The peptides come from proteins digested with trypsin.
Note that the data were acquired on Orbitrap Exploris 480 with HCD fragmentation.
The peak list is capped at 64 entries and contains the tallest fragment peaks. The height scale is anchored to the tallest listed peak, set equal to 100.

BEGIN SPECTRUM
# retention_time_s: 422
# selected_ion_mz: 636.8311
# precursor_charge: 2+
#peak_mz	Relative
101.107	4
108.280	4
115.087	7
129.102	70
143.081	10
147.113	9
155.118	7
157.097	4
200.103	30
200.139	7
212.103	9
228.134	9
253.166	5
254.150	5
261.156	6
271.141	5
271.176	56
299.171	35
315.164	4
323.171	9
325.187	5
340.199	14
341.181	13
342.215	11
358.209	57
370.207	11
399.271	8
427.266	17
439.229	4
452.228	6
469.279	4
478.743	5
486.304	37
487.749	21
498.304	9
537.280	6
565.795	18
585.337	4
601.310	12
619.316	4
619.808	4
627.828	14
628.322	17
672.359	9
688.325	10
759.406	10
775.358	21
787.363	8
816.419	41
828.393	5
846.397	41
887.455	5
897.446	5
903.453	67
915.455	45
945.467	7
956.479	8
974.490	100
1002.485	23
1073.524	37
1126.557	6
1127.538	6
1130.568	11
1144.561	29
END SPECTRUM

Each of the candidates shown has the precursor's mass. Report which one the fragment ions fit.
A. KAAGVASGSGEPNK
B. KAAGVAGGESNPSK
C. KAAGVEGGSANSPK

A (KAAGVASGSGEPNK).

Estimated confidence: 99%
Annotated peaks: {"a1": 101.107, "AA-CO internal": 115.087, "y1-H2O": 129.102, "AA internal": 143.081, "y1": 147.113, "GV internal": 157.097, "AAG internal": 200.103, "b2": 200.139, "PN internal": 212.103, "AGV internal": 228.134, "b3-H2O": 253.166, "b3-NH3": 254.150, "y2": 261.156, "b3": 271.176, "AAGV internal": 299.171, "GVAS internal": 315.164, "y3-H2O": 340.199, "y3-NH3": 341.181, "y3": 358.209, "a5": 399.271, "b5": 427.266, "b6": 498.304, "b7": 585.337, "precursor-H2O^2": 627.828, "precursor-NH3^2": 628.322, "y7": 688.325, "y8": 775.358, "y9-H2O": 828.393, "y9": 846.397, "a11": 887.455, "b11-H2O": 897.446, "b11": 915.455, "y10": 945.467, "y11": 1002.485, "y12": 1073.524, "b13": 1126.557, "y13-NH3": 1127.538, "y13": 1144.561}